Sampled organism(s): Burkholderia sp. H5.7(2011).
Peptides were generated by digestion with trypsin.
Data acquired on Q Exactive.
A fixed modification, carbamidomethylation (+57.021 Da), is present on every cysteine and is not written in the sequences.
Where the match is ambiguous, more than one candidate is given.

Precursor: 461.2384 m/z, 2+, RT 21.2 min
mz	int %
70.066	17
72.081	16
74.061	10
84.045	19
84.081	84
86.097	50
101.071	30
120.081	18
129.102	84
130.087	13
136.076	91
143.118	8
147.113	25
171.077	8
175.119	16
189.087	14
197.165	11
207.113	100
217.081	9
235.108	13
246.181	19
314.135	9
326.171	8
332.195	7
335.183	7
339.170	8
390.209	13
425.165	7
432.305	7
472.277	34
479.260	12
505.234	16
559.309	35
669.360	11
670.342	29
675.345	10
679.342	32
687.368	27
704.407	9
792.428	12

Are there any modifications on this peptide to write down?
None.

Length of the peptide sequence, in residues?
It contains 8 residues.

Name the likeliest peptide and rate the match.
AYQSPEVK
Probability correct: 0.99

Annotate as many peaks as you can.
immonium P = 70.066 | immonium V = 72.081 | immonium E-18 = 84.045 | immonium K-17 = 84.081 | immonium Q = 101.071 | y1-18 = 129.102 | y1-17 = 130.087 | immonium Y = 136.076 | y1 = 147.113 | a2 = 207.113 | b2 = 235.108 | y2 = 246.181 | SPE internal = 314.135 | PEV internal = 326.171 | y6-18^2+ = 335.183 | y4 = 472.277 | y5 = 559.309 | y6-18 = 669.360 | y6-17 = 670.342 | y6 = 687.368

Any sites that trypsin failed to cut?
No site was missed.

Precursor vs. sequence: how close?
The error is +2.1 ppm relative to the theoretical m/z of 461.2374.